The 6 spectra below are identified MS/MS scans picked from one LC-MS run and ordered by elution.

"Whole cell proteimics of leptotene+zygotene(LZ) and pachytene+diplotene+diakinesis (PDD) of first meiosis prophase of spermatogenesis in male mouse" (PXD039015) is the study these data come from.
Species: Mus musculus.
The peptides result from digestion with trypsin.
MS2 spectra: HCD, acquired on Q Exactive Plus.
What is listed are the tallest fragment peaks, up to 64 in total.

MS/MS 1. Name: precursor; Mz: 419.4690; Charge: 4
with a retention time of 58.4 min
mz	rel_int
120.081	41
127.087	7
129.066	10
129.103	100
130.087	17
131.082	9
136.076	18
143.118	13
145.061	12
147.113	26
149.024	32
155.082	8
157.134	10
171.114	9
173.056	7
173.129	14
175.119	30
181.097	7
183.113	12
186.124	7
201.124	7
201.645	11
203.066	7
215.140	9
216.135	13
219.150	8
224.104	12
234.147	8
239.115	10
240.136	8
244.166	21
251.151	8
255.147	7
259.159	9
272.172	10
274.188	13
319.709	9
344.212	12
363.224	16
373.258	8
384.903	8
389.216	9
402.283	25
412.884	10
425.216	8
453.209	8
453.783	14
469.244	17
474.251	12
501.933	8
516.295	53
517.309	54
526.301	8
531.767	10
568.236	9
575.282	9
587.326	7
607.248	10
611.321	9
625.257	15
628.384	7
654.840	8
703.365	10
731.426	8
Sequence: AGKPTASDDTSKPFPR
Chance of being right: 99%
Lower-ranked matches: none in contention
PTMs: none
Molecular formula: C72H115N21O25
Calculated mass: 1673.8373 Da
Matched intensity: 22%
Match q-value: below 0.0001
Observed mass: 1673.847 Da
Assigned peaks: 175.119 -> y1+, 272.172 -> y2+, 516.295 -> y4+, 731.426 -> y6+, 474.251 -> y8++, 531.767 -> y9++, 575.282 -> y10++, 129.066 -> b2+, 526.301 -> b6+, 255.147 -> y2-NH3+, 240.136 -> b3-NH3+, 120.081 -> F immonium

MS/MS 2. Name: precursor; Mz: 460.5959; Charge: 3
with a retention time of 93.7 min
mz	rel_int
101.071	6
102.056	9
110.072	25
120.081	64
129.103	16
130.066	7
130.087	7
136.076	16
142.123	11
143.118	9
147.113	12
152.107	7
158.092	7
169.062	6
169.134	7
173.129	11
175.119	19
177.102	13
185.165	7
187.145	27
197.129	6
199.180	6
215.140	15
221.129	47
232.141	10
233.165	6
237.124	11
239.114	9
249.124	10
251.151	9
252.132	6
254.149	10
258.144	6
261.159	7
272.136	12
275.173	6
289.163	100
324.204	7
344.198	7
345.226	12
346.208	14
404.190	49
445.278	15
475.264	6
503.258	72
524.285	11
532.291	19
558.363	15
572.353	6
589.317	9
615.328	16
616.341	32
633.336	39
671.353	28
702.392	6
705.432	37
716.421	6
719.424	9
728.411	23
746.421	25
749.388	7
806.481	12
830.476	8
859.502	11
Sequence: EGIIHTLIVDNR
Chance of being right: 99%
Lower-ranked matches: none in contention
PTMs: none
Molecular formula: C60H102N18O19
Calculated mass: 1378.7569 Da
Matched intensity: 48%
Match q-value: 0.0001
Observed mass: 1378.766 Da
Assigned peaks: 175.119 -> y1+, 289.163 -> y2+, 404.190 -> y3+, 503.258 -> y4+, 252.132 -> y4++, 616.341 -> y5+, 830.476 -> y7+, 158.092 -> y1-NH3+, 272.136 -> y2-NH3+, 475.264 -> y8-H2O++, 169.062 -> b2-H2O+, 532.291 -> b5-H2O+, 633.336 -> b6-H2O+, 746.421 -> b7-H2O+, 859.502 -> b8-H2O+, 102.056 -> a1+, 187.145 -> internal TL-CO, 197.129 -> internal TL-H2O, 215.140 -> internal TL, 239.114 -> internal HT, 251.151 -> internal IH, 110.072 -> H immonium

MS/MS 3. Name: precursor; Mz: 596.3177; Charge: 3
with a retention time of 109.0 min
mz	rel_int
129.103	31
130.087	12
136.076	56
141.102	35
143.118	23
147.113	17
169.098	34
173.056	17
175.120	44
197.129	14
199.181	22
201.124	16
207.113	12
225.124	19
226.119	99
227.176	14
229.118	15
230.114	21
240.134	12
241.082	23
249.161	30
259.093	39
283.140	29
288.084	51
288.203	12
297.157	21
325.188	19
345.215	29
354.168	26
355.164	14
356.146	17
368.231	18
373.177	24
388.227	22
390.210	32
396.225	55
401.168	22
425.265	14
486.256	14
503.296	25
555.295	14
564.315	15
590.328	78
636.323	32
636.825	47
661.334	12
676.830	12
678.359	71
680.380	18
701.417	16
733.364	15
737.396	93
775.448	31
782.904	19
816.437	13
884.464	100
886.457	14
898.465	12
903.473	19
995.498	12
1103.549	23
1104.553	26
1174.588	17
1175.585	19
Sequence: APQVPANPQFFSLSQR
Chance of being right: 99%
Lower-ranked matches: none in contention
PTMs: none
Molecular formula: C81H123N23O23
Calculated mass: 1785.9162 Da
Matched intensity: 41%
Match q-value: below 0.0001
Observed mass: 1785.931 Da
Assigned peaks: 175.120 -> y1+, 390.210 -> y3+, 503.296 -> y4+, 590.328 -> y5+, 737.396 -> y6+, 884.464 -> y7+, 555.295 -> y9++, 169.098 -> b2+, 297.157 -> b3+, 396.225 -> b4+, 564.315 -> b6+, 678.359 -> b7+, 903.473 -> b9+, 995.498 -> y8-NH3+, 661.334 -> b7-NH3+, 141.102 -> a2+, 368.231 -> a4+, 283.140 -> internal PAN, 325.188 -> internal PQV

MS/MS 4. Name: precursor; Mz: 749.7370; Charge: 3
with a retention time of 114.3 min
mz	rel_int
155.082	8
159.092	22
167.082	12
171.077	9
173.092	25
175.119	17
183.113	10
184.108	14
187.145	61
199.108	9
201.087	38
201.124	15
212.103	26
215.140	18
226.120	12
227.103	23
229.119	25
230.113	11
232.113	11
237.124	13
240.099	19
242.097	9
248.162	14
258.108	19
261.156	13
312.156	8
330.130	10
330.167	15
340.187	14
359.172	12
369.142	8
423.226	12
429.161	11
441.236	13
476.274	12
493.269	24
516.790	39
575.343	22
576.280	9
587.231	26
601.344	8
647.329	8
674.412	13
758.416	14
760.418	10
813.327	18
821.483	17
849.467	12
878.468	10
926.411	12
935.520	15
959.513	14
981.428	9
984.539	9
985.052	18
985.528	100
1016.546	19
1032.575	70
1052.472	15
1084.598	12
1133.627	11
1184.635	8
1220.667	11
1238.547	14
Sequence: LDTYEALTQKVPQLNQMVR
Chance of being right: 90%
Lower-ranked matches: none in contention
PTMs: none
Molecular formula: C98H163N27O31S
Calculated mass: 2246.1729 Da
Matched intensity: 22%
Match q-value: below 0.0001
Observed mass: 2246.189 Da
Assigned peaks: 175.119 -> y1+, 647.329 -> y5+, 760.418 -> y6+, 985.528 -> y8+, 493.269 -> y8++, 1084.598 -> y9+, 959.513 -> y16++, 229.119 -> b2+, 330.167 -> b3+, 312.156 -> b3-H2O+, 201.124 -> a2+

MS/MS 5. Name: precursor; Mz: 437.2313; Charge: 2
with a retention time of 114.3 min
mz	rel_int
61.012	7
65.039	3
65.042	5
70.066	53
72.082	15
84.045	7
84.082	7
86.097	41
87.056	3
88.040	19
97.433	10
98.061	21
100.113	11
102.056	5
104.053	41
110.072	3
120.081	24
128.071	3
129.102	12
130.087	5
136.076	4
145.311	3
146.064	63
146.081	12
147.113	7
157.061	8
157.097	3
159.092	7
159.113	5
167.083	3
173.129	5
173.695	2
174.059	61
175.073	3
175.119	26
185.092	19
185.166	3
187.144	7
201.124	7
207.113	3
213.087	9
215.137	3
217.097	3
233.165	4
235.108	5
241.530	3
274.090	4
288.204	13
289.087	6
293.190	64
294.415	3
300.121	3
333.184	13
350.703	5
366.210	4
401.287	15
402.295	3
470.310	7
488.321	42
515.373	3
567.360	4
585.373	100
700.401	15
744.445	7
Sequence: [Acetyl]-MDPSLLR
Chance of being right: 99%
Lower-ranked matches: none in contention
PTMs: acetylation on the N-terminus
Molecular formula: C37H64N10O12S
Calculated mass: 872.4426 Da
Matched intensity: 71%
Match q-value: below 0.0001
Observed mass: 872.448 Da
Assigned peaks: 175.119 -> y1+, 288.204 -> y2+, 401.287 -> y3+, 488.321 -> y4+, 585.373 -> y5+, 293.190 -> y5++, 700.401 -> y6+, 350.703 -> y6++, 174.059 -> b1+, 289.087 -> b2+, 470.310 -> y4-H2O+, 567.360 -> y5-H2O+, 146.064 -> a1+, 157.097 -> internal PS-CO, 167.083 -> internal PS-H2O, 173.129 -> internal SL-CO, 185.092 -> internal PS, 201.124 -> internal SL, 213.087 -> internal DP, 300.121 -> internal DPS, 70.066 -> P immonium, 86.097 -> L/I immonium, 88.040 -> D immonium, 104.053 -> M immonium

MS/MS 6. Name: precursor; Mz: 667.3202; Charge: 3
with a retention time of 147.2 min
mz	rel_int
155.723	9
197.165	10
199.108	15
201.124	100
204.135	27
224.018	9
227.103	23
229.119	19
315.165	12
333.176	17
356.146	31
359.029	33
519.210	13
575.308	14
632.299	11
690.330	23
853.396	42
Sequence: DLPEEYLSSIYDEIEGK
Chance of being right: 90%
Lower-ranked matches: none in contention
PTMs: none
Molecular formula: C89H134N18O34
Calculated mass: 1998.9310 Da
Matched intensity: 85%
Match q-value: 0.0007
Observed mass: 1998.939 Da
Assigned peaks: 204.135 -> y2+, 333.176 -> y3+, 575.308 -> y5+, 690.330 -> y6+, 853.396 -> y7+, 229.119 -> b2+, 315.165 -> y3-H2O+, 201.124 -> a2+, 199.108 -> internal PE-CO, 227.103 -> internal PE, 356.146 -> internal PEE, 519.210 -> internal PEEY, 632.299 -> internal PEEYL